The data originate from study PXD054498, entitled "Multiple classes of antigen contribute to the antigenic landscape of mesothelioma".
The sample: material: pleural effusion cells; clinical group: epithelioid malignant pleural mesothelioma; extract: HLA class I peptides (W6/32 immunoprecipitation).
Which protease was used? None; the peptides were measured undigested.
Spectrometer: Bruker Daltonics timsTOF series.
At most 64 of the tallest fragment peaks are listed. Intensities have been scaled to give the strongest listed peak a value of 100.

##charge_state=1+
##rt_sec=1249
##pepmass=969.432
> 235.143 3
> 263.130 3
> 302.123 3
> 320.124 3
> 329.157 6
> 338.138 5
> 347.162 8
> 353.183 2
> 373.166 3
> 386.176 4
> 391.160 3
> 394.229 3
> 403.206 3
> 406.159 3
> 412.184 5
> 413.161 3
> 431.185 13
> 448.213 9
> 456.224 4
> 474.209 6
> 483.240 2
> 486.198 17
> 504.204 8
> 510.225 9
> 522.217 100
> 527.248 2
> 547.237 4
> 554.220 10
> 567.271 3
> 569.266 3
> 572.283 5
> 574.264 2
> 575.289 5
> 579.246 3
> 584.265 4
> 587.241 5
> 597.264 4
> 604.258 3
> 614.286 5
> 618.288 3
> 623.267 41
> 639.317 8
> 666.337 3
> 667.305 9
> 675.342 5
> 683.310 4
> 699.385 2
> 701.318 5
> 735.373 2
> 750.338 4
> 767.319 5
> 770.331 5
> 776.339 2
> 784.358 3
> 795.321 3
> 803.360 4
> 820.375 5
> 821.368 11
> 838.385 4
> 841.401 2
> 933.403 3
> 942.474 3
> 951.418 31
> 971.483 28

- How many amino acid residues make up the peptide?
  9 residues in total.

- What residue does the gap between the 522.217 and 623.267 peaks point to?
  The spacing comes out at 101.050. That corresponds to threonine (T), residue mass 101.048.

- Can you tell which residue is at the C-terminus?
  Methionine, written M.

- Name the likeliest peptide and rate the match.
  QAFTPSSTM
Confidence in the match: very high

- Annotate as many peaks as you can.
  338.138 is y3, 522.217 is y5, 623.267 is y6, 770.331 is y7, 347.162 is b3, 448.213 is b4, 820.375 is b8, 320.124 is y3-H2O, 504.204 is y5-H2O, 431.185 is b4-NH3, 527.248 is b5-H2O, 614.286 is b6-H2O, 701.318 is b7-H2O, 803.360 is b8-NH3, 951.418 is precursor-H2O, 373.166 is internal TPSS

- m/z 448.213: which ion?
  m/z: 448.213 | Ion: b4 | Description: the first 4 residues (QAFT), charge 1+

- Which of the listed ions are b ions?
  b3, b4 and b8.

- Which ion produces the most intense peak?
  m/z 522.217 = y5; the last 5 residues (PSSTM), charge 1+.